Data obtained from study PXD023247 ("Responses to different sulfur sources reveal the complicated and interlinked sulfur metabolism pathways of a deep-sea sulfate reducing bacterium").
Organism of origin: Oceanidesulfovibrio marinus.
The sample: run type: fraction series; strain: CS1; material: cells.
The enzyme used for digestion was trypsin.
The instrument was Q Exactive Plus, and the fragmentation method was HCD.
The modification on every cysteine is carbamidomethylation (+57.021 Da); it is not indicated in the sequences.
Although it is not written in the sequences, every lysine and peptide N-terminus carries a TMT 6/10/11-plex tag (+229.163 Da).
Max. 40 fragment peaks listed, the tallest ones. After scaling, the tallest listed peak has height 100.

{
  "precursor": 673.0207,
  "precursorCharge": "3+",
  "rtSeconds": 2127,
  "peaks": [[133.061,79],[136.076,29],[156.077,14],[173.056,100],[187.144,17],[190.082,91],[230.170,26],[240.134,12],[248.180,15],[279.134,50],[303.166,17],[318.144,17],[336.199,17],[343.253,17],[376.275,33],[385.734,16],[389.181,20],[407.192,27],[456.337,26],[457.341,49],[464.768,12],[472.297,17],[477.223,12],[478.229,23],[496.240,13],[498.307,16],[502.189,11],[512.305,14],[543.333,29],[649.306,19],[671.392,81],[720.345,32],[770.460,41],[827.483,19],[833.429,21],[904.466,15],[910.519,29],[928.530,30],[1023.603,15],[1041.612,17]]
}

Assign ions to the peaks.
133.061  y_1
190.082  y_2
303.166  y_3
472.297  b_2
543.333  b_3
671.392  b_4
770.460  b_5
827.483  b_6
928.530  b_7
1041.612  b_8
173.056  y_2-NH3
910.519  b_7-H2O
1023.603  b_8-H2O
230.170  cleaved tag

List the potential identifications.
EIAQVGTISANNDATIGN 0.98